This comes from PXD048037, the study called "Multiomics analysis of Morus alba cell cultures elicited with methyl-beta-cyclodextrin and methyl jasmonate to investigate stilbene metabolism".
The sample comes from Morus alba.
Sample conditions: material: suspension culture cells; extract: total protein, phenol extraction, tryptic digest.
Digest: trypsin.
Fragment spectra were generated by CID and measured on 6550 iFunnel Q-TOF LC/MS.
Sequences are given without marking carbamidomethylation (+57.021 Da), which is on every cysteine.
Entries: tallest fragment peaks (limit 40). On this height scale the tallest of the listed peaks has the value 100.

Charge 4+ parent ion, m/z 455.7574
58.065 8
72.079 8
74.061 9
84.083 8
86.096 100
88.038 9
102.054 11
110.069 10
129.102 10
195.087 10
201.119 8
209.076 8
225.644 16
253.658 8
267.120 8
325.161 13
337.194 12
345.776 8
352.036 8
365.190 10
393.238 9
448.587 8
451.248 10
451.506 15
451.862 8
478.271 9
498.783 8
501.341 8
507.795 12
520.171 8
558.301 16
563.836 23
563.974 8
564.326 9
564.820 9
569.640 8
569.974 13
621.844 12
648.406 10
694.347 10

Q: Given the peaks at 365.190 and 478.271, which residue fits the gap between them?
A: The gap comes to 113.081. The residue that fits is leucine or isoleucine (L/I), residue mass 113.084.

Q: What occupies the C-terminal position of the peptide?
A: Lysine, written K.

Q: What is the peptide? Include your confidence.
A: LGHGITDIEVHFLQIK
Assignment confidence: 0.99

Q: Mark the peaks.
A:
m/z 74.06: y1(2+) +K
m/z 501.34: y4 +LQI
m/z 648.41: y5 +F
m/z 393.24: y6(2+) +H
m/z 563.84: y9(2+) +IEV
m/z 569.64: y15(3+)
m/z 365.19: b4
m/z 478.27: b5 +I
m/z 694.35: b7 +TD
m/z 129.10: y1-18
m/z 498.78: y8-17(2+)
m/z 337.19: a4
m/z 451.25: precursor-18(4+)
m/z 451.51: precursor-17(4+)
m/z 195.09: int(GH)
m/z 72.08: V immonium
m/z 86.10: L/I immonium
m/z 88.04: D immonium
m/z 102.05: E immonium
m/z 110.07: H immonium
m/z 569.97: y15(3+) isotope

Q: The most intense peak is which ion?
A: m/z 86.096 is identified as L/I immonium, representing the immonium ion of leucine or isoleucine.